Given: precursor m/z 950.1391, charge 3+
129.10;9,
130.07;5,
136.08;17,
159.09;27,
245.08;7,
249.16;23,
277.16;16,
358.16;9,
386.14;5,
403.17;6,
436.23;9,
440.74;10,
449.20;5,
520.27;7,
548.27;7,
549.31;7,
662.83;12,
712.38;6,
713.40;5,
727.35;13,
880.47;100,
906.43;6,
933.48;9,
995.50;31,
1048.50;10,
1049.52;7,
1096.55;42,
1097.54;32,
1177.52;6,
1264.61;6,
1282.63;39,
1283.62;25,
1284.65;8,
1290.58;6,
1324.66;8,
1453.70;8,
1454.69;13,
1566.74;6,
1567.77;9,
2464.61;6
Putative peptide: YLGDVKEQYLDEIWTDPAYINFR
Reliability: confident, 99%
Formula: C133H190N30O40 | Error: +7.0 ppm | Intensity explained: 72% | Backbone bonds with an ion: 13 of 22 | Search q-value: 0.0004 | Neutral mass: 2847.395 Da | Residues whose order the peaks leave open: Y1-L2, G3-D4, K6-Q8, L10-D11, W14-T15, P17-A18, N21-R23
Marked peaks: 136.08: Imm-Y | 159.09: Imm-W | 245.08: int. DE | 249.16: a2 | 277.16: b2 | 358.16: int. LDE | 403.17: int. WTD | 436.23: y3 | 440.74: y7(2+) | 449.20: b4 | 548.27: b5 | 549.31: y4 | 662.83: b11(2+) | 712.38: y5 | 727.35: b12(2+) | 880.47: y7 | 933.48: b8 | 995.50: y8 | 1096.55: b9 | 1264.61: y10-H2O | 1282.63: y10 | 1324.66: b11 | 1453.70: b12

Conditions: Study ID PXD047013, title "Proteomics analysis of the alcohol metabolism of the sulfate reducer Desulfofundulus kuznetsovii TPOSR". Sample from Desulfofundulus sp. TPOSR. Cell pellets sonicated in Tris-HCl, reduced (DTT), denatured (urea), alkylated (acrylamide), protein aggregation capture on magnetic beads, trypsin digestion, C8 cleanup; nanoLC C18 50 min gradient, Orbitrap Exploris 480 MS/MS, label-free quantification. Sample conditions: strain: TPOSR (DSM 110707); genome: GCF_011393055.1; material: cells; treatment: methanol (20 mM) as electron donor; time: mid-exponential phase. The digesting enzyme was trypsin. Fragmentation: HCD; instrument: Orbitrap Exploris 480.